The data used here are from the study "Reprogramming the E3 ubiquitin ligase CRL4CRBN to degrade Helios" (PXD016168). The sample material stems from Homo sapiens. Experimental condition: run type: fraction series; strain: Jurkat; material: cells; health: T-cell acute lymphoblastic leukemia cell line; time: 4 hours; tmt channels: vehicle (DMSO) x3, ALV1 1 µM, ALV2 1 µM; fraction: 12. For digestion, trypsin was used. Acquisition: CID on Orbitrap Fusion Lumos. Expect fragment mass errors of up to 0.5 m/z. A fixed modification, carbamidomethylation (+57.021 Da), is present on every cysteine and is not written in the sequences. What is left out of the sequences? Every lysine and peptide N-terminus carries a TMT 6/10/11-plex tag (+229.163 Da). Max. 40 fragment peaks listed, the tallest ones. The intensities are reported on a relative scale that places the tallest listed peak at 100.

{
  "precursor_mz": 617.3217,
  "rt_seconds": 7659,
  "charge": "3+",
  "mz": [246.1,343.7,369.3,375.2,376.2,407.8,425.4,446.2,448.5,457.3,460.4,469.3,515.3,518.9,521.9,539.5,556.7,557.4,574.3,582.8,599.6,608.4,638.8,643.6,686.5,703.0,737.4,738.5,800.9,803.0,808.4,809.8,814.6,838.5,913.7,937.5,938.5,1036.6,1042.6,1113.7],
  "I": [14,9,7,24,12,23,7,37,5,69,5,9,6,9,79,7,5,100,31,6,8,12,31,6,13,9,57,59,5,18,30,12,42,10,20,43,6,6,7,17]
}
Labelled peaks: 246.1 is y2 +AR, 375.2 is y3 +E, 446.2 is y4 +A, 574.3 is y5 +Q, 737.4 is y6 +Y, 369.3 is y6++, 808.4 is y7 +A, 937.5 is y8 +E, 469.3 is y8++, 1036.6 is y9 +V, 518.9 is y9++, 582.8 is y10++ +Q, 686.5 is b4, 343.7 is b4++, 814.6 is b5 +Q, 407.8 is b5++, 913.7 is b6 +V, 457.3 is b6++, 1042.6 is b7 +E, 521.9 is b7++, 1113.7 is b8 +A, 638.8 is b9++ +Y, 703.0 is b10++ +Q, 738.5 is b11++ +A, 803.0 is b12++ +E, 838.5 is b13++ +A, 460.4 is y8-H2O++, 539.5 is b3-H2O, 557.4 is b3 or b8++, 938.5 is y8 iso1
Interpretation: DVLEQVEAYQAEAR - near certain
Mods: only the fixed ones | Formula: C77[13C]4H129N20[15N]O28 | Calculated monoisotopic mass: 1848.9420 Da | Bond coverage: 10 of 13 | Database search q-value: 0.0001 | Protein match: Lysine-specific demethylase 5D (KDM5D, Q9BY66) | Residues: 862-875 | Organism: Homo sapiens | Measured neutral mass: 1848.943 Da | Order taken from the database: D1-E4